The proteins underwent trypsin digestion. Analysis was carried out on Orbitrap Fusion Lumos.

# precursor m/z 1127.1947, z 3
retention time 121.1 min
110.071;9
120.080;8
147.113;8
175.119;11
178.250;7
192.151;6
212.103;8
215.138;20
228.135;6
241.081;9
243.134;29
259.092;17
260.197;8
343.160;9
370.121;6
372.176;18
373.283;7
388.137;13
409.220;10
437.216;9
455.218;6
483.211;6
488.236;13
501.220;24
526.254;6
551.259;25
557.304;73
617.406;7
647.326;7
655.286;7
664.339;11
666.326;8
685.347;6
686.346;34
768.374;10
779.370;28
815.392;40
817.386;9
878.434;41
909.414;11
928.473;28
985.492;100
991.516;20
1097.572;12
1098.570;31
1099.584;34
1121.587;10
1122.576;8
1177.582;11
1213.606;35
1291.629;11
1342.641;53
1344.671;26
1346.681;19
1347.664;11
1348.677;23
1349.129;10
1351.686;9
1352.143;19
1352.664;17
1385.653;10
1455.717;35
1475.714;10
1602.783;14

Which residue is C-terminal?
Arginine (R).

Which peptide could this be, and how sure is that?
IEEEIATLDDEDKEM(ox)FLEDLGIEEPGLDR
Conf.: very high, 99%

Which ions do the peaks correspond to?
120.08 = imm F, 175.12 = y(1), 215.14 = a(2), 241.08 = int. EE-H2O, 243.13 = b(2), 259.09 = int. EE, 372.18 = b(3), 388.14 = int. EEE, 483.21 = b(4)-H2O, 501.22 = b(4), 557.30 = y(5), 685.35 = b(6), 686.35 = y(6), 768.37 = b(7)-H2O, 815.39 = y(7), 928.47 = y(8), 985.49 = y(9), 1098.57 = y(10), 1213.61 = y(11), 1342.64 = y(12)